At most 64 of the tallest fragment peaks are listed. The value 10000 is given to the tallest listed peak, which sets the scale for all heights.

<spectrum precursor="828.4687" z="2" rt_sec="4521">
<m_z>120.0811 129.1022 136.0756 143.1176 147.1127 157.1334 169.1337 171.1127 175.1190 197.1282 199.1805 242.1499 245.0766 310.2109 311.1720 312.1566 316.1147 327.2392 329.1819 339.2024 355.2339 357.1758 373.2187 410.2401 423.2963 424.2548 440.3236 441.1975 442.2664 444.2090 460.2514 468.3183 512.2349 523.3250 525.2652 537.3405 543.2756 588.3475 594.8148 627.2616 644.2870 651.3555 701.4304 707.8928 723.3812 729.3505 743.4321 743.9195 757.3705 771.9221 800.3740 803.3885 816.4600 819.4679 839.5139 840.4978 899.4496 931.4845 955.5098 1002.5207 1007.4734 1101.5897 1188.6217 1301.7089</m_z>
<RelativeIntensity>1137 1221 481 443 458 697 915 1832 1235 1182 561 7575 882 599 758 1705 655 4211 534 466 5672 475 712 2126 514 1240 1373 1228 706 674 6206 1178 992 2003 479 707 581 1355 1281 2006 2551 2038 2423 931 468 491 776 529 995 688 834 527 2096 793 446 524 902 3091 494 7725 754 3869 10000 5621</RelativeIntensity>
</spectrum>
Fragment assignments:
- 175.1190: y1 +R
- 460.2514: y4 +PTS
- 588.3475: y5 +K
- 701.4304: y6 +L
- 816.4600: y7 +D
- 931.4845: y8 +D
- 1002.5207: y9 +A
- 1101.5897: y10 +V
- 1188.6217: y11 +S
- 594.8148: y11^2+
- 1301.7089: y12 +L
- 651.3555: y12^2+
- 707.8928: y13^2+ +I
- 771.9221: y15^2+ +GA
- 171.1127: b2 +LG
- 242.1499: b3 +A
- 355.2339: b4 +I
- 468.3183: b5 +L
- 955.5098: b10
- 537.3405: b6-H2O
- 143.1176: a2
- 327.2392: a4
- 440.3236: a5
- 819.4679: p-H2O^2+
Candidate: LGAILSVADDLKPTSR 99%
Modifications: none
Precursor mass error: -1.5 ppm
Explained intensity: 67%
Bond coverage: 13 of 15
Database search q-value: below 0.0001
Neutral mass: 1654.923 Da
Order taken from the database: P13-S15

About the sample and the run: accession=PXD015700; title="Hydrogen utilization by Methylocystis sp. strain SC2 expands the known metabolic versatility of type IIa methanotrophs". Taxonomy: Methylocystis hydrogenophila. Sample conditions: strain: SC2; material: cells. Proteolysis: trypsin. The instrument used was Q Exactive.